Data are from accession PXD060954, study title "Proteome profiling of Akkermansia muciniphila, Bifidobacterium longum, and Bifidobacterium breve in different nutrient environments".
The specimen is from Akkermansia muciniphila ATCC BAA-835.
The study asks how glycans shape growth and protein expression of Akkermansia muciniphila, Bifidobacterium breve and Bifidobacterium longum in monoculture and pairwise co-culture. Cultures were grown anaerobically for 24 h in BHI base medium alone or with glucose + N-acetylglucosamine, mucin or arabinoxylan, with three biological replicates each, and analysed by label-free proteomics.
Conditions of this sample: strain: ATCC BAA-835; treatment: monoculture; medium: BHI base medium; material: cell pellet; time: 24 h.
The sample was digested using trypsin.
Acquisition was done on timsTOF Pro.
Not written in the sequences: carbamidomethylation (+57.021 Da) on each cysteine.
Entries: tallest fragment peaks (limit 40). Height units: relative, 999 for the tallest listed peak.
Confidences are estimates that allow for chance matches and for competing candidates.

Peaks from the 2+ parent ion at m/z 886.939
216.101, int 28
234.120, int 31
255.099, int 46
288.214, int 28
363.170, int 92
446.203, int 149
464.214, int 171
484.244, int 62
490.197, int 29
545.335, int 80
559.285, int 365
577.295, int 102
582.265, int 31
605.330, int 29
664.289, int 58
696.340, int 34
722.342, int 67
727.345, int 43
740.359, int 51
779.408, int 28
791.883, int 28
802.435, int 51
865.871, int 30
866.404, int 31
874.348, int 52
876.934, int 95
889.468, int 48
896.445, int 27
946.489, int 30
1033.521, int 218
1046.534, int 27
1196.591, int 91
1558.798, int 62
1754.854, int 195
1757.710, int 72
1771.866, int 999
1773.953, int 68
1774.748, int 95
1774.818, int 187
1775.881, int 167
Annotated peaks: 216.101 b2 | 363.170 b3 | 446.203 b4-H2O | 464.214 b4 | 545.335 y5 | 559.285 b5-H2O | 577.295 b5 | 722.342 b6-H2O | 740.359 b6 | 779.408 y14²⁺ | 802.435 y7 | 866.404 b8-H2O | 889.468 y8 | 946.489 y9 | 1033.521 y10 | 1196.591 y11
Sequences that fit:
- TNFTIYSGSEQSGLIR [almost certain, 99%]
Explained intensity: 39%
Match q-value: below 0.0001
Protein match: DNA 3'-5' helicase (Amuc_0971, B2UQR8)
Position in protein: 109-124
Organism: Akkermansia muciniphila